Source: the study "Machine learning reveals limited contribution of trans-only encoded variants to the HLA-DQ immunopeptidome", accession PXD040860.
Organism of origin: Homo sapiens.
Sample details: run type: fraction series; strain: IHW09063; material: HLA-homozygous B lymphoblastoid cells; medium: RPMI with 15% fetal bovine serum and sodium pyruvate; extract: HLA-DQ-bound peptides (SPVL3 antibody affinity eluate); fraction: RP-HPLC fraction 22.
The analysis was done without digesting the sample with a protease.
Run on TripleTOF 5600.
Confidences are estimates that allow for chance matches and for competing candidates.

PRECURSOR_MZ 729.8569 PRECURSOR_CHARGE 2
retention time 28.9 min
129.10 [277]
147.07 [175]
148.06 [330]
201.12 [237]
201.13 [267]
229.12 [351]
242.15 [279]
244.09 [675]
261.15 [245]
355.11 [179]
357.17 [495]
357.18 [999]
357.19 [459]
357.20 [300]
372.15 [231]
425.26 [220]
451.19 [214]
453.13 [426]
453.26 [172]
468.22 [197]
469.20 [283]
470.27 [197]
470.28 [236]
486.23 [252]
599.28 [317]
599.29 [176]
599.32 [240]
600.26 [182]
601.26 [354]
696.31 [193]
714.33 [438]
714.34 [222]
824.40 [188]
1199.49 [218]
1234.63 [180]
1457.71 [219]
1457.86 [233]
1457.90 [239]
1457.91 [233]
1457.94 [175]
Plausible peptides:
#1 IDQIEDLQDQLE - 99%
Chemical formula: C61H99N15O26; Share of listed intensity explained: 32%; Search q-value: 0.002; Source protein: Charged multivesicular body protein 5 (CHMP5, Q9NZZ3); Residues: 125-136; Species: Homo sapiens; Measured neutral mass: 1457.699 Da; Residues the ladder does not order: I1-D2, L7-Q10
Assignments: y(1) (148.06); a(2) (201.12); b(2) (229.12); y(2) (261.15); b(3) (357.18); int. QDQ (372.15); b(4) (470.27); y(4)-H2O (486.23); b(5) (599.32); b(6)-H2O (696.31); b(6) (714.33)